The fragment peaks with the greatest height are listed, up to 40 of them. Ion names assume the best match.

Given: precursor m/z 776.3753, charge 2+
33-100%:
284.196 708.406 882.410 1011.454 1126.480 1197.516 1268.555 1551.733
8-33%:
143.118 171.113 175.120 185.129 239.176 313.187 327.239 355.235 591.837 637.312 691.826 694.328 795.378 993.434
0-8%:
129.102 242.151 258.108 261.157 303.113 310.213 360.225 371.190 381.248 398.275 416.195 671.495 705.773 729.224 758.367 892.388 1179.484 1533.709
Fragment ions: 175.12 y_1, 637.31 y_5, 694.33 y_6, 795.38 y_7, 882.41 y_8, 1011.45 y_9, 1126.48 y_10, 1197.52 y_11, 1268.56 y_12, 171.11 b_2, 284.20 b_3, 355.24 b_4, 993.43 y_9-H2O, 143.12 a_2, 327.24 a_4, 185.13 int LA, 258.11 int AAD, 371.19 int LAAD
Putative peptide: GLLAADESTGSC(+57.02)SKR
Probability: 99%
PTMs: carbamidomethylation on C12 | Error: +0.1 ppm | Intensity explained: 70% | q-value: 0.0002 | Protein match: Fructose-bisphosphate aldolase, glycosomal (ALD, P07752) | Species: Trypanosoma brucei | Residues whose order the peaks leave open: G1-L2, S11-K14

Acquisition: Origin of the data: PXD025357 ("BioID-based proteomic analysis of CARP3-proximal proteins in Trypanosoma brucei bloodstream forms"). Species sampled: Trypanosoma brucei. Sample conditions: material: cells; time: bloodstream form. enzyme=trypsin. MS instrument: Q Exactive. Fragments with a clear isotope pattern were recalculated as singly charged ions.